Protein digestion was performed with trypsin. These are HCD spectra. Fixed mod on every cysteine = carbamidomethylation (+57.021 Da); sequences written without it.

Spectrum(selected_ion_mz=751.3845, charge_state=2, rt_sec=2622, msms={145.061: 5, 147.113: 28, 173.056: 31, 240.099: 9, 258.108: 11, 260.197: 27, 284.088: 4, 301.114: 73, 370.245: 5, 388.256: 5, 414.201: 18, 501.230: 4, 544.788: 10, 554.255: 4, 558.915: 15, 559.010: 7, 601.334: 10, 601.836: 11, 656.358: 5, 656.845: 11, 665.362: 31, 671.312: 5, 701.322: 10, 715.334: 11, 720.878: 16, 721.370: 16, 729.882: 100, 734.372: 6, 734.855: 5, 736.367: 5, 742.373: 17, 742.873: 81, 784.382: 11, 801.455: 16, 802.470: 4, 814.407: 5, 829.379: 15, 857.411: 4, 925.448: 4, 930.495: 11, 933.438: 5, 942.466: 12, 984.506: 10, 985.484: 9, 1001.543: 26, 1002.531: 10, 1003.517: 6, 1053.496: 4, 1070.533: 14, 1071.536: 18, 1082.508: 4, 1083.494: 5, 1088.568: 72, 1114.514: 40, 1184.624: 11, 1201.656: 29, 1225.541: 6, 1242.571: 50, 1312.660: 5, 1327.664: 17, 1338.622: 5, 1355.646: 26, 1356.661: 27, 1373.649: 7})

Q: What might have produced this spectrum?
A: (+43.01)-EQLSAERQEQIK
Confidence in the match: confident, 99%

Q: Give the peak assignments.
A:
* 742.873 = prec-NH3(2+)
* 301.114 = b2
* 1088.568 = y9
* 1242.571 = b10
* 1114.514 = b9
* 665.362 = y11(2+)
* 173.056 = b1
* 1201.656 = y10
* 147.113 = y1
* 1356.661 = b11 M+1
* 260.197 = y2
* 1001.543 = y8
* 1355.646 = b11
* 1071.536 = y9-NH3
* 414.201 = b3
* 1327.664 = a11
* 742.373 = prec-H2O(2+)
* 801.455 = y6
* 258.108 = int. QE
* 930.495 = y7
* 656.845 = y11-NH3(2+)
* 601.836 = y10(2+) M+1
* 1184.624 = y10-NH3
* 601.334 = y10(2+)
* 544.788 = y9(2+)
* 984.506 = y8-NH3
* 240.099 = int. QE-H2O
* 1225.541 = b10-NH3
* 370.245 = y3-H2O
* 145.061 = a1
* 1338.622 = b11-NH3
* 656.358 = y11-H2O(2+)
* 388.256 = y3
* 501.230 = b4
* 284.088 = b2-NH3
* 857.411 = b7
* 554.255 = b5-H2O

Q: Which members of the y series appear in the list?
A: y1, y2, y3, y6, y7, y8, y9, y10 and y11.